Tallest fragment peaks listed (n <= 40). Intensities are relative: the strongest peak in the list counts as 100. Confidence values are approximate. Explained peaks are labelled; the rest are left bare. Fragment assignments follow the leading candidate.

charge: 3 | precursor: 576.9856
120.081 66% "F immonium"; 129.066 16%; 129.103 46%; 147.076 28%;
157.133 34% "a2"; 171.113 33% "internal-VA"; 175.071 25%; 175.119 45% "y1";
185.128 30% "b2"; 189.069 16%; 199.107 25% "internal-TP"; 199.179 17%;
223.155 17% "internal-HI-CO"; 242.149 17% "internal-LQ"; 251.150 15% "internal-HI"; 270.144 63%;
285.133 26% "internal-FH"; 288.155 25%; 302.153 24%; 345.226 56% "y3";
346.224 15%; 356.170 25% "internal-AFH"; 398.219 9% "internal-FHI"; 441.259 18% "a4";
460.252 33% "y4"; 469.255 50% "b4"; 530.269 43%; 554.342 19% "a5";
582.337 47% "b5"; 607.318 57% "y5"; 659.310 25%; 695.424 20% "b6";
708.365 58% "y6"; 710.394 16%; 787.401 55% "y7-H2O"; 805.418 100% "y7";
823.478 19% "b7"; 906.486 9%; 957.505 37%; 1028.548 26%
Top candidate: IAFHILQTPTFDVAR 0.99
Precursor error: -0.5 ppm
From protein: Recombination mediator RecR (recR, A0ACD4B3I4)
Position in protein: 27-41
Observed mass: 1727.935 Da

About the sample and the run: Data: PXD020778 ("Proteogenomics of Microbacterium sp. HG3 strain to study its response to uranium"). Taxon: Microbacterium sp. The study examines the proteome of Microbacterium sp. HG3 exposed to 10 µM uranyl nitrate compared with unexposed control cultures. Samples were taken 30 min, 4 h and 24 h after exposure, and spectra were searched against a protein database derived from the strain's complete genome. Recorded for this sample: strain: HG3. Proteins were proteolysed with trypsin. Instrument for these spectra: Q Exactive HF.